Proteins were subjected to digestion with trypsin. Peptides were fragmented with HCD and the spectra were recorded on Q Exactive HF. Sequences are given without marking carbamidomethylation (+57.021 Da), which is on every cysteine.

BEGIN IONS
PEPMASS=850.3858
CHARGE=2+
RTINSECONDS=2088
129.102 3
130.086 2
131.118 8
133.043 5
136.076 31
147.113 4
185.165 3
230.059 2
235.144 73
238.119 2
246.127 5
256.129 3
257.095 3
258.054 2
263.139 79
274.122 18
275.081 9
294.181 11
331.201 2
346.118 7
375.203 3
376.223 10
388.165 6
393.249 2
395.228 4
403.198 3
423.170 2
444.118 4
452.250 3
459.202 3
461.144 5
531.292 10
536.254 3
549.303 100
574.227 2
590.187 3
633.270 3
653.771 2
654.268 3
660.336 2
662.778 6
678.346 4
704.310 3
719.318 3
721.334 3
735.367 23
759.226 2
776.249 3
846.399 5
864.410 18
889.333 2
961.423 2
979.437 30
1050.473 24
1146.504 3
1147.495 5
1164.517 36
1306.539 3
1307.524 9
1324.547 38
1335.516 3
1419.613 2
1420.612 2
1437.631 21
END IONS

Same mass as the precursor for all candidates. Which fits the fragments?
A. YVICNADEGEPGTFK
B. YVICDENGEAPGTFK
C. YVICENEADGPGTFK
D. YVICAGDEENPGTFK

A, YVICNADEGEPGTFK. Match counts for b and y ions: 19 for A, 13 for B, 14 for C and 13 for D.

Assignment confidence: 0.99
Peak identities: 147.113 [y1] | 294.181 [y2] | 395.228 [y3] | 452.250 [y4] | 549.303 [y5] | 678.346 [y6] | 735.367 [y7] | 864.410 [y8] | 979.437 [y9] | 1050.473 [y10] | 1164.517 [y11] | 1324.547 [y12] | 662.778 [y12^2] | 1437.631 [y13] | 719.318 [y13^2] | 263.139 [b2] | 376.223 [b3] | 536.254 [b4] | 721.334 [b6] | 129.102 [y1-H2O] | 130.086 [y1-NH3] | 531.292 [y5-H2O] | 660.336 [y6-H2O] | 846.399 [y8-H2O] | 961.423 [y9-H2O] | 1146.504 [y11-H2O] | 1147.495 [y11-NH3] | 1306.539 [y12-H2O] | 1307.524 [y12-NH3] | 653.771 [y12-H2O^2] | 654.268 [y12-NH3^2] | 1419.613 [y13-H2O] | 1420.612 [y13-NH3] | 633.270 [b5-NH3] | 704.310 [b6-NH3] | 235.144 [a2] | 238.119 [int PGT-H2O] | 246.127 [int IC-CO] | 256.129 [int PGT] | 274.122 [int IC] | 275.081 [int CN] | 346.118 [int CNA] | 388.165 [int ICN] | 403.198 [int PGTF] | 459.202 [int ICNA] | 461.144 [int CNAD] | 133.043 [immonium C(cam)] | 136.076 [immonium Y]